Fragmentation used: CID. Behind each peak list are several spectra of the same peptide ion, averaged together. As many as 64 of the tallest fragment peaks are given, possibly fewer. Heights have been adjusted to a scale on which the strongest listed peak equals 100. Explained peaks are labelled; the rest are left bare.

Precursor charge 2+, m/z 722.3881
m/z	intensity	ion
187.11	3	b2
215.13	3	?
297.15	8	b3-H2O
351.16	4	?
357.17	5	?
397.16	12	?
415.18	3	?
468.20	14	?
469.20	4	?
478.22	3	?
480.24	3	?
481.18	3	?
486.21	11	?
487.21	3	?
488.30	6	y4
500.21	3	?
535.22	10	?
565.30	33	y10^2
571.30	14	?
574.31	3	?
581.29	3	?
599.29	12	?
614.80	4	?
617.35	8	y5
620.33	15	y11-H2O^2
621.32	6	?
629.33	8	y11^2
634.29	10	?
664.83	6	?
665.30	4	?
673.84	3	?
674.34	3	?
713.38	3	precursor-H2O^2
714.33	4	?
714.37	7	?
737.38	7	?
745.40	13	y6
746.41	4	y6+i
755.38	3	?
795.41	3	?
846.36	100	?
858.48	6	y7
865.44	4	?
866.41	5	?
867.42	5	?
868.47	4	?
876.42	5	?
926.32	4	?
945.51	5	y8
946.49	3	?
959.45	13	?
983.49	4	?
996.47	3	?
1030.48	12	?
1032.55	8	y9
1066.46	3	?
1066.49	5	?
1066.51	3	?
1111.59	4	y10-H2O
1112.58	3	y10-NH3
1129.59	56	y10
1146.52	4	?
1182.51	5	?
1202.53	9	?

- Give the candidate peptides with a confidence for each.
  VSQPSSLQELIDK
Confidence: 99%
Next best: none

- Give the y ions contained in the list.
  y4, y5, y6, y7, y8, y9, y10 and y11.